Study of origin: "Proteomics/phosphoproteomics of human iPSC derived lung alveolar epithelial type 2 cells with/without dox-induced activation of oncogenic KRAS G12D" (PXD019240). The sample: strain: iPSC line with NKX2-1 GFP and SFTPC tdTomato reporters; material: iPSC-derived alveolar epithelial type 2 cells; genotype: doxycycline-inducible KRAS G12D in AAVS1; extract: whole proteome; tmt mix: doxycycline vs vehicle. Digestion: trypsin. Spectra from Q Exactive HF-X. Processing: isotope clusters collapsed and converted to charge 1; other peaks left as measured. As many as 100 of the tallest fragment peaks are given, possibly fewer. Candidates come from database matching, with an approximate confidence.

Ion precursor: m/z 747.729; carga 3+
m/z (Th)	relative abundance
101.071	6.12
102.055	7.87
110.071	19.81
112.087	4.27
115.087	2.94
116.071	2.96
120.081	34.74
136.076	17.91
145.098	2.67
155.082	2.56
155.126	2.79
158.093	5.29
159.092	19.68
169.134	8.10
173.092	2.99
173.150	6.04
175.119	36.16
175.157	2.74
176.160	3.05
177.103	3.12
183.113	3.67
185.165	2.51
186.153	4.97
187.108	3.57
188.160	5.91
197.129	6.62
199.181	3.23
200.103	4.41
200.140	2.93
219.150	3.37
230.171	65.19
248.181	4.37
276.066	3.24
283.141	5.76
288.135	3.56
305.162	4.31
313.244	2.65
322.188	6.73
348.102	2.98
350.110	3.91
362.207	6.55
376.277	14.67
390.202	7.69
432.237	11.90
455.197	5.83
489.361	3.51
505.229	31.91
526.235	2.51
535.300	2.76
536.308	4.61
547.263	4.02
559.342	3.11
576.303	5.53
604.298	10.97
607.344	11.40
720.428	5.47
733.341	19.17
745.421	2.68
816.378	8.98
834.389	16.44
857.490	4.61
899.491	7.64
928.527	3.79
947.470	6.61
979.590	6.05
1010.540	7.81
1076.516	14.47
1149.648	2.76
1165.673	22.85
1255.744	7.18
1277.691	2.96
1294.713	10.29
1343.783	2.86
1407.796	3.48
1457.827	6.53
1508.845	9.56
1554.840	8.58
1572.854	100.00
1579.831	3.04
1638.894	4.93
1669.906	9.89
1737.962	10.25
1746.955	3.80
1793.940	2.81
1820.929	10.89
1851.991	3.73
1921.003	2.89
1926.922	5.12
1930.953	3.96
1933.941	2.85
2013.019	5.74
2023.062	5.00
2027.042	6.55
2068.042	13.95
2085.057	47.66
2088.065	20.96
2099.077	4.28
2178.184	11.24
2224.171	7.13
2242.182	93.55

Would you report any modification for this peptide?
Yes, it has a TMT 6/10/11-plex tag on the N-terminus, carbamidomethylation on C1 and a TMT 6/10/11-plex tag on K10.

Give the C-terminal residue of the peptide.
Arginine (R)

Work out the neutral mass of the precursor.
It is 2240.165 Da, since (m/z − 1.00728) × 3 gives that value.

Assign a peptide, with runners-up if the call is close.
(tmt)-C(cam)DVETLEWSK(tmt)NVFR (secure, 99%)

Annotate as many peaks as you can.
102.055 imm(E), 112.087 imm(R-NH3), 120.081 imm(F), 158.093 y1-NH3, 159.092 imm(W), 175.119 y1, 230.171 intact tag, 305.162 y2-NH3, 322.188 y2, 362.207 a1, 390.202 b1, 505.229 b2, 535.300 y4, 559.342 internal SK(tmt)N, 576.303 a3, 604.298 b3, 733.341 b4, 745.421 internal WSK(tmt)N, 816.378 b5-H2O, 834.389 b5, 947.470 b6, 979.590 y6, 1076.516 b7, 1165.673 y7, 1277.691 y8-NH3, 1294.713 y8, 1407.796 y9, 1508.845 y10, 1820.929 b11, 1851.991 y13

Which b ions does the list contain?
b1, b2, b3, b4, b5, b6, b7 and b11.

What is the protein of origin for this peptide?
Acyl-CoA synthetase short-chain family member 3, mitochondrial (ACSS3, Q9H6R3), residues 428 to 441.